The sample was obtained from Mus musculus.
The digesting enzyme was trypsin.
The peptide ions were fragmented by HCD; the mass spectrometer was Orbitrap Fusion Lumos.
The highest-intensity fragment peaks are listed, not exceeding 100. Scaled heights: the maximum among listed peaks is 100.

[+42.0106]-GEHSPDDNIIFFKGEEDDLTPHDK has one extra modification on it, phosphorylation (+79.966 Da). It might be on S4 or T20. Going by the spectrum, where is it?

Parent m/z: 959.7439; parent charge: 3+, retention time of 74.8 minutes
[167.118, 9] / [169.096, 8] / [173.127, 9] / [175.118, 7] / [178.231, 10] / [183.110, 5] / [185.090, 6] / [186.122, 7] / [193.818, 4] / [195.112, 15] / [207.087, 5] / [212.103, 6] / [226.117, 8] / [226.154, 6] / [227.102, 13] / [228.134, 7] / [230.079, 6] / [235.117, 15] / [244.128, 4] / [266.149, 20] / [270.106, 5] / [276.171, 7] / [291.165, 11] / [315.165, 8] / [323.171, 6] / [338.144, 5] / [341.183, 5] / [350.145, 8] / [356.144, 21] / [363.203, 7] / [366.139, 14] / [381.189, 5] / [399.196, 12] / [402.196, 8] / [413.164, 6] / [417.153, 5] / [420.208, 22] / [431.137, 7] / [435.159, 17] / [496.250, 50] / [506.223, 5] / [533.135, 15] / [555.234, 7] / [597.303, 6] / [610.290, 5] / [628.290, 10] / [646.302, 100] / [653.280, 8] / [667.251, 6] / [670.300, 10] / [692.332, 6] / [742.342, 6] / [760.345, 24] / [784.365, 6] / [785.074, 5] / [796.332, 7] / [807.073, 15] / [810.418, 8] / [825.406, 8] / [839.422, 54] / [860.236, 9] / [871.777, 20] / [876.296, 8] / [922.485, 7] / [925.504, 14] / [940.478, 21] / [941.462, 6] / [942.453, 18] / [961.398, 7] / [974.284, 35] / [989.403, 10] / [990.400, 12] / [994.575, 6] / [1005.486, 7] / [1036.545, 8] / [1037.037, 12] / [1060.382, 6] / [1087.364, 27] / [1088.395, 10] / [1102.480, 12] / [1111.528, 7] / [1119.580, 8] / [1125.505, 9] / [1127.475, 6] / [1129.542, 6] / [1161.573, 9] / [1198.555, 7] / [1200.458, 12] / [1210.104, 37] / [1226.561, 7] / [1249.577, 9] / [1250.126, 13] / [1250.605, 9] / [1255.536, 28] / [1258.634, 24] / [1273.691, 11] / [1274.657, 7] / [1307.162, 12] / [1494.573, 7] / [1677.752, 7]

A fit to b8 at 974.284, b9 at 1087.364 and y11 at 1255.536 is obtained with S4 and not with T20. So it is S4: [+42.0106]-GEHS[+79.9663]PDDNIIFFKGEEDDLTPHDK.

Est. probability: 0.99
Ion assignments:
y2-H2O 244.13
internal KGE 315.17
a3 338.14
internal PHD 350.15
b3 366.14
y3-H2O 381.19
y3 399.20
internal GEED 431.14
b4-H3PO4 435.16
y4 496.25
b4 533.14
internal PDDNI 555.23
y5 597.30
y7 825.41
b7 860.24
b8-H3PO4 876.30
b8 974.28
b9-H3PO4 989.40
b9-H3PO4+i 990.40
b9 1087.36
b10-H3PO4 1102.48
b10 1200.46
y11 1255.54
b12 1494.57
y14 1677.75